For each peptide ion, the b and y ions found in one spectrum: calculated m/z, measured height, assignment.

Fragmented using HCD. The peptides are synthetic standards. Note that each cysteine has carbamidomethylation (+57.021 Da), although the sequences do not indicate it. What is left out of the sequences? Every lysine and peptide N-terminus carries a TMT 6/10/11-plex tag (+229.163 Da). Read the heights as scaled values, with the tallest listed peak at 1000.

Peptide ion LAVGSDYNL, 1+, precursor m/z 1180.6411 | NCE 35
ion 246.1448: 10 = y2
ion 343.2543: 670 = b1
ion 414.2914: 1000 = b2
ion 513.3598: 330 = b3
ion 570.3813: 150 = b4
ion 657.4133: 70 = b5
ion 772.4402: 410 = b6
ion 935.5035: 40 = b7
ion 1049.5465: 50 = b8

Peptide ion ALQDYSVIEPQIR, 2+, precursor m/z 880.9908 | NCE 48
ion 175.1190: 560 = y1
ion 288.2030: 140 = y2
ion 301.2073: 1000 = b1
ion 414.2914: 400 = b2
ion 416.2616: 30 = y3
ion 513.3143: 740 = y4
ion 542.3500: 200 = b3
ion 642.3569: 30 = y5
ion 657.3769: 670 = b4
ion 755.4410: 30 = y6
ion 820.4402: 170 = b5
ion 854.5094: 20 = y7
ion 907.4723: 230 = b6
ion 941.5414: 20 = y8
ion 1006.5406: 50 = b7
ion 1104.6047: 80 = y9
ion 1119.6248: 10 = b8

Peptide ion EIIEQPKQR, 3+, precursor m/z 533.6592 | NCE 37
ion 175.1190: 451 = y1
ion 303.1775: 70 = y2
ion 359.2128: 507 = b1
ion 379.2477: 197 = y4++
ion 443.2770: 493 = y5++
ion 472.2969: 859 = b2
ion 507.7983: 85 = y6++
ion 564.3403: 253 = y7++
ion 585.3809: 747 = b3
ion 620.8824: 479 = y8++
ion 648.9000: 282 = b7++
ion 660.4354: 28 = y3
ion 712.9293: 451 = b8++
ion 714.4235: 1000 = b4
ion 757.4882: 282 = y4
ion 842.4821: 296 = b5
ion 885.5468: 113 = y5
ion 1014.5894: 183 = y6
ion 1127.6735: 113 = y7
ion 1240.7574: 28 = y8

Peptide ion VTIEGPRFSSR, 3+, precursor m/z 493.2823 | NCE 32
ion 175.1190: 160 = y1
ion 262.1510: 20 = y2
ion 329.2386: 80 = b1
ion 349.1830: 60 = y3
ion 375.2063: 30 = y6++
ion 403.7170: 1000 = y7++
ion 430.2863: 280 = b2
ion 468.2383: 20 = y8++
ion 491.7978: 60 = b7++
ion 496.2514: 190 = y4
ion 524.7803: 20 = y9++
ion 543.3704: 310 = b3
ion 565.3320: 20 = b8++
ion 575.3042: 170 = y10++
ion 608.8480: 70 = b9++
ion 652.3525: 180 = y5
ion 672.4130: 490 = b4
ion 729.4344: 110 = b5
ion 806.4268: 10 = y7
ion 935.4694: 10 = y8

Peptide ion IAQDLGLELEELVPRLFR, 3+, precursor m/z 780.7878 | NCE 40
ion 175.1190: 490 = y1
ion 322.1874: 70 = y2
ion 343.2543: 370 = b1
ion 344.7163: 140 = y5++
ion 394.2505: 50 = y6++
ion 414.2914: 220 = b2
ion 435.2714: 110 = y3
ion 450.7925: 200 = y7++
ion 515.3138: 220 = y8++
ion 542.3500: 160 = b3
ion 579.8351: 40 = y9++
ion 591.3726: 20 = y4
ion 636.3771: 160 = y10++
ion 657.3769: 910 = b4
ion 688.4253: 220 = y5
ion 700.8984: 40 = y11++
ion 757.4405: 30 = y12++
ion 770.4610: 430 = b5
ion 785.9512: 70 = y13++
ion 787.4937: 110 = y6
ion 827.4824: 1000 = b6
ion 842.4932: 360 = y14++
ion 900.0067: 40 = y15++
ion 900.5778: 90 = y7
ion 940.5665: 270 = b7
ion 953.5460: 30 = b15++
ion 964.0360: 40 = y16++
ion 999.5546: 160 = y17++
ion 1029.6204: 90 = y8
ion 1069.6091: 430 = b8
ion 1083.6222: 60 = b17++
ion 1158.6630: 60 = y9
ion 1182.6931: 60 = b9
ion 1271.7471: 60 = y10
ion 1311.7357: 50 = b10
ion 1400.7897: 30 = y11
ion 1440.7783: 50 = b11
ion 1513.8737: 10 = y12
ion 1553.8624: 50 = b12
ion 1570.8951: 30 = y13

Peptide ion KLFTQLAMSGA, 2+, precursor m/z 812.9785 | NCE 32
ion 147.0764: 20 = y2
ion 234.1084: 70 = y3
ion 365.1489: 30 = y4
ion 538.8470: 480 = b5++
ion 587.4281: 40 = b1
ion 595.3891: 620 = b6++
ion 630.9077: 1000 = b7++
ion 696.4279: 200 = b8++
ion 700.5121: 20 = b2
ion 739.9439: 110 = b9++
ion 768.4547: 30 = b10++
ion 847.5806: 20 = b3
ion 948.6282: 20 = b4
ion 1076.6869: 50 = b5
ion 1189.7709: 40 = b6
ion 1260.8080: 40 = b7

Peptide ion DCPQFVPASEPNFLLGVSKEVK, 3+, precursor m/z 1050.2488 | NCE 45
ion 345.1971: 460 = b1
ion 376.2757: 300 = y1
ion 475.3441: 160 = y2
ion 505.2278: 760 = b2
ion 524.8420: 20 = y5++
ion 602.2806: 140 = b3
ion 602.8869: 30 = y7++
ion 604.3867: 90 = y3
ion 659.4290: 30 = y8++
ion 730.3391: 1000 = b4
ion 789.5052: 10 = y10++
ion 877.4075: 930 = b5
ion 895.0530: 10 = y12++
ion 961.6447: 50 = y4
ion 976.4760: 510 = b6
ion 1048.6766: 150 = y5
ion 1144.5658: 30 = b8
ion 1147.7451: 40 = y6
ion 1204.7666: 140 = y7
ion 1231.5979: 30 = b9
ion 1317.8506: 80 = y8
ion 1360.6405: 50 = b10
ion 1430.9347: 20 = y9

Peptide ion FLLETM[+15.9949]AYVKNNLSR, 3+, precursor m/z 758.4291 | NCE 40
ion 175.1190: 689 = y1
ion 262.1510: 103 = y2
ion 375.2350: 69 = y3
ion 377.2386: 1000 = b1
ion 480.7930: 69 = y6++
ion 489.2780: 103 = y4
ion 490.3227: 1000 = b2
ion 530.3273: 103 = y7++
ion 603.3209: 138 = y5
ion 603.4067: 828 = b3
ion 611.8589: 138 = y8++
ion 732.4493: 655 = b4
ion 833.4970: 379 = b5
ion 960.5788: 241 = y6
ion 980.5324: 69 = b6
ion 1006.5682: 69 = b13++
ion 1051.5696: 103 = b7
ion 1059.6472: 241 = y7
ion 1222.7106: 172 = y8
ion 1293.7477: 172 = y9
ion 1897.0415: 69 = y14
ion 1899.0450: 34 = b12

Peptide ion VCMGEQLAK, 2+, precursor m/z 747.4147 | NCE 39
ion 329.2386: 900 = b1
ion 376.2757: 1000 = y1
ion 447.3128: 850 = y2
ion 489.2693: 750 = b2
ion 560.3969: 410 = y3
ion 620.3098: 290 = b3
ion 677.3312: 220 = b4
ion 688.4555: 280 = y4
ion 806.3738: 510 = b5
ion 817.4981: 100 = y5
ion 874.5195: 320 = y6
ion 934.4324: 480 = b6
ion 1005.5601: 110 = y7
ion 1047.5165: 330 = b7
ion 1118.5536: 160 = b8
ion 1165.5907: 290 = y8

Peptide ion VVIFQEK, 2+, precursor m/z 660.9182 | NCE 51
ion 329.2386: 1000 = b1
ion 376.2757: 140 = y1
ion 428.3070: 520 = b2
ion 505.3183: 60 = y2
ion 541.3911: 120 = b3
ion 633.3769: 20 = y3
ion 688.4595: 20 = b4
ion 780.4453: 20 = y4

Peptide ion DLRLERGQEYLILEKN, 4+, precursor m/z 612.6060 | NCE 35
ion 133.0608: 90 = y1
ion 307.6948: 40 = b3++
ion 338.2082: 10 = b6+++
ion 345.1971: 1000 = b1
ion 366.7263: 20 = y4++
ion 399.9016: 10 = b8+++
ion 428.7581: 20 = b5++
ion 442.9158: 280 = b9+++
ion 458.2812: 10 = b2
ion 490.3187: 370 = y2
ion 497.2702: 410 = b10+++
ion 506.8087: 10 = b6++
ion 534.9649: 670 = b11+++
ion 572.6596: 410 = b12+++
ion 574.3192: 20 = y12+++
ion 599.3487: 20 = b8++
ion 610.3542: 140 = b13+++
ion 619.3613: 460 = y3
ion 653.3685: 120 = b14+++
ion 663.8700: 140 = b9++
ion 664.0476: 20 = y14+++
ion 701.7423: 630 = y15+++
ion 732.4453: 400 = y4
ion 745.4017: 220 = b10++
ion 772.4544: 50 = b15+++
ion 801.9437: 390 = b11++
ion 845.5294: 100 = y5
ion 858.4857: 170 = b12++
ion 915.0278: 20 = b13++
ion 917.5172: 20 = y13++
ion 958.6135: 10 = y6
ion 979.5491: 30 = b14++
ion 1121.6768: 10 = y7

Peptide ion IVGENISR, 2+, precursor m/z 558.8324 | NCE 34
ion 175.1190: 1000 = y1
ion 262.1510: 130 = y2
ion 343.2543: 930 = b1
ion 375.2350: 70 = y3
ion 442.3227: 430 = b2
ion 489.2780: 500 = y4
ion 499.3441: 160 = b3
ion 618.3206: 40 = y5
ion 628.3867: 500 = b4
ion 675.3420: 360 = y6
ion 742.4297: 810 = b5
ion 774.4105: 700 = y7
ion 855.5137: 240 = b6
ion 942.5458: 230 = b7

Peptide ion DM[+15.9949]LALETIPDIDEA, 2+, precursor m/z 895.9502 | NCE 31
ion 219.0975: 50 = y2
ion 334.1245: 60 = y3
ion 447.2086: 80 = y4
ion 659.2883: 1000 = y6
ion 676.3537: 270 = b4
ion 772.3723: 60 = y7
ion 789.4378: 260 = b5
ion 918.4804: 310 = b6
ion 1019.5281: 630 = b7
ion 1132.6122: 400 = b8
ion 1344.6919: 70 = b10
ion 1572.8029: 50 = b12